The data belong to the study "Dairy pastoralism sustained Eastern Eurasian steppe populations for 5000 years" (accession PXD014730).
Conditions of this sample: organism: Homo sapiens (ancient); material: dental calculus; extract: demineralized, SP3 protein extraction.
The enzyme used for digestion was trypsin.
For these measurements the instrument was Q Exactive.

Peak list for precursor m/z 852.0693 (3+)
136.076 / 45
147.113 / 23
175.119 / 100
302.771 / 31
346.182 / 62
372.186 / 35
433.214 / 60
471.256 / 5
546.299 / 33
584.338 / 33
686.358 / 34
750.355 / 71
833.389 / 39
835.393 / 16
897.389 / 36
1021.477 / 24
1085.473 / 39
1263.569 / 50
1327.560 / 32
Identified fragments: {"y1": 175.119, "y4": 346.182, "y5": 433.214, "y6": 546.299, "y8": 750.355, "y9": 897.389, "y11": 1085.473, "y15": 1327.560, "b6": 584.338, "y8-CH4SO": 686.358, "y9-CH4SO": 833.389, "y11-CH4SO": 1021.477, "y15-CH4SO": 1263.569, "int SQGV": 372.186}
Best candidate: ISQGVVIGDGSDVGGGASTM(ox)GM(ox)LSGGGR
Match confidence: 0.90
Also possible: none
Modified residues: oxidation on M20 and oxidation on M22
Calculated mass: 2553.1799 Da
Observed mass: 2553.186 Da
Residues the ladder does not order: I1-V6, I7-V13, G14-A17, S18-T19, G21-M22